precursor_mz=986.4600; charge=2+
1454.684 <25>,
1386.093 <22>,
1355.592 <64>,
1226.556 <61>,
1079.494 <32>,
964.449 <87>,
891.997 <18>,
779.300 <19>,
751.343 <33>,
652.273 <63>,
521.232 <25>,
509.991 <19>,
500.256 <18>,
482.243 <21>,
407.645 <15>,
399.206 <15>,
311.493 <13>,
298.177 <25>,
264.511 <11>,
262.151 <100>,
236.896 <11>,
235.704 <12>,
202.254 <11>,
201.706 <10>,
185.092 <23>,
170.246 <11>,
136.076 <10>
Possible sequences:
1) TTIMAVEFDGGVVMGSDSR | confident
Modifications: none
Monoisotopic mass: 1970.9078 Da
Protein's organism: Homo sapiens
Measured neutral mass: 1970.905 Da
Stretches of unproven order: T1-A5, G10-V12, G15-D17, S18-R19
Explained peaks: 262.151 (y2 +SR), 521.232 (y5 +GSD), 652.273 (y6 +M), 751.343 (y7 +V), 964.449 (y10 +GGV), 1079.494 (y11 +D), 1226.556 (y12 +F), 1355.592 (y13 +E), 1454.684 (y14 +V), 185.092 (b2-H2O), 298.177 (b3-H2O), 500.256 (b5-H2O)

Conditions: Sample: Homo sapiens. Fragmentation mode: HCD.